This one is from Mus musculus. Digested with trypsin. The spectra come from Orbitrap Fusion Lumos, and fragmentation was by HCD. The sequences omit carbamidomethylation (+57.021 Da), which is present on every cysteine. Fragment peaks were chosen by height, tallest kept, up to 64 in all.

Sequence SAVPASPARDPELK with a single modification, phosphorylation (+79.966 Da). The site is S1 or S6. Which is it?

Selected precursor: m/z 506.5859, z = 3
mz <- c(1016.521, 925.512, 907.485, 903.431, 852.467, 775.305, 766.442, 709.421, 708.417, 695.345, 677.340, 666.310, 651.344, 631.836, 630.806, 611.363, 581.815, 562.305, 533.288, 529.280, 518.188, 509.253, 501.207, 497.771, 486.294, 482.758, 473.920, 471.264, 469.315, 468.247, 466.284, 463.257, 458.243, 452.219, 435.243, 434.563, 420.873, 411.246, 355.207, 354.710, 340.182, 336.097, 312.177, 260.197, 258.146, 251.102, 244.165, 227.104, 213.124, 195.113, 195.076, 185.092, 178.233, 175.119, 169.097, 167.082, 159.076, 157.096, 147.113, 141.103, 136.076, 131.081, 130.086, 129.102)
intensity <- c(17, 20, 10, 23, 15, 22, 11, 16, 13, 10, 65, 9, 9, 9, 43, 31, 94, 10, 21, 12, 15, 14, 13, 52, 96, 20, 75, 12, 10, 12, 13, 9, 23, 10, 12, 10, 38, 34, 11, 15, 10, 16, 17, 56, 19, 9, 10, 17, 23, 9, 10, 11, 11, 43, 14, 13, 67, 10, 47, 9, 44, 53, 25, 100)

The site is S6, that is, SAVPAS(ph)PARDPELK. The assignment to S6 agrees with b2 at 159.076, b3 at 258.146 and y11^2+ at 630.806, while the assignment to S1 does not.

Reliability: near certain, 99%
Interpreted peaks: 129.102 -> y1-H2O; 130.086 -> y1-NH3; 131.081 -> a2; 141.103 -> int. PA-CO; 147.113 -> y1; 159.076 -> b2; 169.097 -> int. PA; 227.104 -> int. PE; 258.146 -> b3; 260.197 -> y2; 336.097 -> int. PAS(ph); 420.873 -> y11^3+; 463.257 -> y8^2+; 473.920 -> prec-H3PO4^3+; 486.294 -> y4; 497.771 -> y9-H3PO4^2+; 533.288 -> y10-H3PO4^2+; 581.815 -> y11-H3PO4^2+; 630.806 -> y11^2+; 925.512 -> y8
Likely co-fragmented peptide: QEYDESGPSIVHR/3 at m/z 506.24, with 175.119 -> y1; 312.177 -> y2; 411.246 -> y3; 611.363 -> y5; 708.417 -> y6; 852.467 -> y8